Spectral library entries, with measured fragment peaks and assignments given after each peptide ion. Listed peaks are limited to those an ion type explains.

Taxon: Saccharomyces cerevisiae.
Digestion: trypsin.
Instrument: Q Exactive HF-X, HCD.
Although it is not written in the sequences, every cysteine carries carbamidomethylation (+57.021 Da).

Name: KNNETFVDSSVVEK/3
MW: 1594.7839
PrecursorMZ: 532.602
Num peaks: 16
120.081 100 imm. F
129.103 14 y1-H2O
147.113 14 y1
258.146 8 y2-H2O
272.161 37 y5-H2O++
276.158 7 y2
375.226 11 y3
417.214 9 b7++
474.295 6 y4
569.269 13 b5-H2O
570.258 8 b5-NH3
587.282 14 b5
648.358 13 y6
734.348 25 b6
763.386 33 y7
862.465 15 y8
Estimated confidence: 99%

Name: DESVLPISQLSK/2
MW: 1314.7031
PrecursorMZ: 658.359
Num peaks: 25
129.103 10 y1-H2O
147.113 4 y1
159.114 5 int(SV-CO)
187.109 10 int(SV)
201.124 4 int(IS)
211.146 3 int(LP)
216.099 4 int(SQ)
217.082 26 a2
234.145 8 y2
245.077 36 b2
314.098 60 b3-H2O
332.109 30 b3
386.734 13 y7++
403.184 4 a4
413.167 43 b4-H2O
426.237 9 int(PISQ)
431.180 11 b4
539.320 8 int(PISQL)
544.264 3 b5
562.322 12 y5
754.450 4 y7-H2O
772.457 100 y7
885.539 35 y8
984.607 7 y9
1071.639 9 y10
Estimated confidence: 99%